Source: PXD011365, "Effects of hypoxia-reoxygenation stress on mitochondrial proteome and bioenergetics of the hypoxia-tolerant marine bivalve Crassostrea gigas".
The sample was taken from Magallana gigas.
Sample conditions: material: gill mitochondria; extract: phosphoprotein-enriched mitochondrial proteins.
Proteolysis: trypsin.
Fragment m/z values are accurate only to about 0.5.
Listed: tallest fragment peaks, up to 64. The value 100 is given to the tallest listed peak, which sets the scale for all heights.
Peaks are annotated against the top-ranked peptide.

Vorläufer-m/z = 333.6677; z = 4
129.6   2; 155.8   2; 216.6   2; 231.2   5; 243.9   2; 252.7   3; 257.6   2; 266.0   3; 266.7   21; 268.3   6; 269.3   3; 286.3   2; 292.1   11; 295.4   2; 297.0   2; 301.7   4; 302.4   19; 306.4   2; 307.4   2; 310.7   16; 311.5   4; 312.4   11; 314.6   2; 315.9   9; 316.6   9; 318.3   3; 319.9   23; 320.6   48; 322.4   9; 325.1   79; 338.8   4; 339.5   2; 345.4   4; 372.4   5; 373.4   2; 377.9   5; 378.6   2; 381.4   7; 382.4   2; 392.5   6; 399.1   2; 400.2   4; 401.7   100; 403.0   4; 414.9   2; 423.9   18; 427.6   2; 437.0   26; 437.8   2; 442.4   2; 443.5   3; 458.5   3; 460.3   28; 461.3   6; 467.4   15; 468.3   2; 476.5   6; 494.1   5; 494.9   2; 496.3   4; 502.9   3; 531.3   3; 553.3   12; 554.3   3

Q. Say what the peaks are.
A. {"y3 +AYK": 381.4, "y5^2 +KE": 319.9, "y6^2 +Y": 401.7, "y7^2 +A": 437.0, "b4": 460.3, "b5 +A": 531.3, "y2-H2O": 292.1, "y5-H2O^2": 310.7, "b8-H2O^2": 467.4, "y3+i": 382.4, "b4+i": 461.3}

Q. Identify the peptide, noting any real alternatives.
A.
1. KSEDAYKEAYK	0.99

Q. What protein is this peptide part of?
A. 14-3-3 protein zeta (CGI_10014966, K1P9N7), residues 203 to 213; number of other genes with the same peptide: 1.